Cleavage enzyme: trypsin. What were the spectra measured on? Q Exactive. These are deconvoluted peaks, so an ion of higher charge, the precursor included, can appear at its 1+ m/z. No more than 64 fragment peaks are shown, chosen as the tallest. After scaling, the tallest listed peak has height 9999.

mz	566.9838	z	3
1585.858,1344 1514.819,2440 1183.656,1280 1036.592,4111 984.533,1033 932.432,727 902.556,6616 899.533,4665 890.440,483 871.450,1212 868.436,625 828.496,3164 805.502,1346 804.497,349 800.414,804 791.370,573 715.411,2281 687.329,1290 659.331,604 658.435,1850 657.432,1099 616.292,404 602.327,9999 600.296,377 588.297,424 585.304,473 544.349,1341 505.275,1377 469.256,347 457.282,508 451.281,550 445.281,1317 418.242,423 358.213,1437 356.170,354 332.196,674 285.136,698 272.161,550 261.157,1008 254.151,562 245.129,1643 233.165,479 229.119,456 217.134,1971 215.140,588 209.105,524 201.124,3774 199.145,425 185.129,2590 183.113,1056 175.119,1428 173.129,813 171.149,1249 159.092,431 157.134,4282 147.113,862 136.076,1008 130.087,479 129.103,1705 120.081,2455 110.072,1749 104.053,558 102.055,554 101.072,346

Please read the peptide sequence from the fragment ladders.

Precursor m/z 566.9838, charge 3+, neutral mass 1697.930 Da.

We read the y series from the C-terminus, starting from water plus a proton (19.018):
y1 175.119: +156.101 = R
y(n) 418.242: +243.123 = possibly D + K, or R + S (order not shown)
y(n) 505.275: +87.033 = S
y(n) 602.327: +97.052 = P
y(n) 715.411: +113.084 = L/I
y(n) 828.496: +113.085 = L/I
y(n) 899.533: +71.037 = A
y(n) 1036.592: +137.059 = H
y(n) 1183.656: +147.064 = F
y(n) 1514.819: +331.163 = an unread stretch
y(n) 1585.858: +71.039 = A
MH+ minus the last y ion: 113.08 = L/I

b ladder from the N-terminus, baseline proton = 1.007:
b2 185.129: +184.122 = possibly A + L/I (order not shown)
b3 272.161: +87.032 = S
b(n) 800.414: +528.253 = an unread stretch
b(n) 871.450: +71.036 = A
b(n) 984.533: +113.083 = L/I

b 272.161 plus y 1183.656 differs from the neutral mass plus two protons by 244.13 = possibly F + P, or L/I + M (order not shown)

The steps fix LAS[244.13 Da]FHALLPS[243.123 Da]R, where a mass stands for residues that they leave open. L = Leu or Ile.

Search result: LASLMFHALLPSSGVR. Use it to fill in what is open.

244.13: LM, 244.125 by calculation
243.123: SGV, 243.122 by calculation
Its calculated mass is 1697.929 Da, and the precursor gives 1697.930.

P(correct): 99%
Assigned peaks: immonium M = 104.053 | immonium H = 110.072 | immonium F = 120.081 | a2 = 157.134 | SL-CO internal = 173.129 | y1 = 175.119 | SL-H2O internal = 183.113 | b2 = 185.129 | SL internal = 201.124 | HA internal = 209.105 | b3-H2O = 254.151 | b3 = 272.161 | FH internal = 285.136 | FHA internal = 356.170 | y7 2+ = 358.213 | y4 = 418.242 | FHAL internal = 469.256 | y5 = 505.275 | y6-NH3 = 585.304 | y6 = 602.327 | y7 = 715.411 | b7 = 800.414 | y8 = 828.496 | b8 = 871.450 | y9 = 899.533 | b9 = 984.533 | y10 = 1036.592 | y11 = 1183.656 | y14 = 1514.819 | y15 = 1585.858